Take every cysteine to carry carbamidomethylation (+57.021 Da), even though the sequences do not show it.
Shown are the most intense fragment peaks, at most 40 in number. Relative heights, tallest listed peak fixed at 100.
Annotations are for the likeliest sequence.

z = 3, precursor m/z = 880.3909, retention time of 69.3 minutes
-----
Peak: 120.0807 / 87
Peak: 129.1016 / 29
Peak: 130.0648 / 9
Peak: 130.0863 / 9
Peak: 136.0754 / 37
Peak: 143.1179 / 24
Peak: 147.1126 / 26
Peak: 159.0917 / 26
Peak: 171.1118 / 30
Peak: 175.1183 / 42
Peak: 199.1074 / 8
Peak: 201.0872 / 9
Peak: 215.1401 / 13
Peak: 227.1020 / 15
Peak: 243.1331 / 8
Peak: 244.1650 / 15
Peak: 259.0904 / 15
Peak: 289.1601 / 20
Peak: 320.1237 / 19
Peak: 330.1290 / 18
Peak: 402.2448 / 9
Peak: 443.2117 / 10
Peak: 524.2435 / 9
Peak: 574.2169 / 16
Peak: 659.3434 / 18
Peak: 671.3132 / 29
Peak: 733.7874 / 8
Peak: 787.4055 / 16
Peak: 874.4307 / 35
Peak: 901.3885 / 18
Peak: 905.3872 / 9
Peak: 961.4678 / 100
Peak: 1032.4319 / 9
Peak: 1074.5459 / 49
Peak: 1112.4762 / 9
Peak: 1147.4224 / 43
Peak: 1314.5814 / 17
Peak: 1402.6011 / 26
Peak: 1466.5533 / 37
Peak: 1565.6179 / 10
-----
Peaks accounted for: 175.1183 [y1], 289.1601 [y2], 402.2448 [y3], 659.3434 [y5], 787.4055 [y6], 874.4307 [y7], 961.4678 [y8], 1074.5459 [y9], 671.3132 [b6], 1147.4224 [b10], 574.2169 [b10(2+)], 1466.5533 [b13], 733.7874 [b13(2+)], 1565.6179 [b14], 215.1401 [int(EI-28)], 243.1331 [int(EI)], 320.1237 [int(DFG)], 120.0807 [F immonium]
Peptide: VSAFHEDDMDFGDVISSQQEINR (confidence 98%)
PTMs: none
Molecular formula: C111H167N31O42S
Calculated monoisotopic mass: 2638.1606 Da
Explained intensity: 60%
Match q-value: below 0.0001
Species: Mus musculus
Measured neutral mass: 2638.151 Da

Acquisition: The sample analysed here came from Mus musculus. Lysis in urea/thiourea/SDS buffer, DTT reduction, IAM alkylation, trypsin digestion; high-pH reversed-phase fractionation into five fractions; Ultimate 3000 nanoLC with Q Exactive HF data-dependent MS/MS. Sample conditions: material: male germ cells; fraction: fraction 1. The digestion used trypsin. How were the spectra acquired? On Q Exactive HF, using HCD.